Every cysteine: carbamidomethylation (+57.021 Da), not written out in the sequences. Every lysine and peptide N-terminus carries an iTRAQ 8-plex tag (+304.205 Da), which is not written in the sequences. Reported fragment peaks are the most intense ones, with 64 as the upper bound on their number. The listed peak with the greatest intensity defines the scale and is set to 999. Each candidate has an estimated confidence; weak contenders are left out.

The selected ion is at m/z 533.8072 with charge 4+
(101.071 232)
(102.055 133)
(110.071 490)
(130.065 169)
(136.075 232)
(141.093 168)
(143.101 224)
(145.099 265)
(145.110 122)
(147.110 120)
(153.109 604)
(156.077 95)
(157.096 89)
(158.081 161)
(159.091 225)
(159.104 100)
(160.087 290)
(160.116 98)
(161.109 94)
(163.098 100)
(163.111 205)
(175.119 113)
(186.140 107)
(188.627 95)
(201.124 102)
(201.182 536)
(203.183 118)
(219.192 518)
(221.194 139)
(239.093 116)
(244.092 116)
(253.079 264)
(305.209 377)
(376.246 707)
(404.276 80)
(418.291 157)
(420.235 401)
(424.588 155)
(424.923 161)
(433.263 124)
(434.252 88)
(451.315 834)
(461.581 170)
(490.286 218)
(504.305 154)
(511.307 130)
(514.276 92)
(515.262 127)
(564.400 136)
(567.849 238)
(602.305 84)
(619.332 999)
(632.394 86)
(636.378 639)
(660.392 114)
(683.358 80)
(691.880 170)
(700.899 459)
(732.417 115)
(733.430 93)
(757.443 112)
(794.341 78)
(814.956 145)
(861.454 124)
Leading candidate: AQDIEHIRDWLK - 99%
Modifications: only the fixed ones; Elemental formula: C82[13C]14H154N26[15N]2O26; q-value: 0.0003; Species: Penaeus vannamei
Ions assigned: y1 = 451.315, y2 = 564.400, y4++ = 433.263, y5++ = 511.307, y6++ = 567.849, y7++ = 636.378, y7+++ = 424.588, y8++ = 700.899, y9++ = 757.443, y10++ = 814.956, b1 = 376.246, b2 = 504.305, b3 = 619.332, b4 = 732.417, b5 = 861.454, b9+++ = 461.581, b3-NH3 = 602.305, b9-NH3++ = 683.358, QD internal = 244.092, Q immonium = 101.071, E immonium = 102.055, H immonium = 110.071, W immonium = 159.091, y7+++ 13C = 424.923

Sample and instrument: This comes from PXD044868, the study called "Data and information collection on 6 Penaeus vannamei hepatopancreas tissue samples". This sample is of Penaeus vannamei origin. Experimental condition: material: hepatopancreas; treatment: white spot syndrome virus infection; time: 12 h post infection. Protein cleavage by trypsin. Tandem mass spectra were obtained on Q Exactive HF.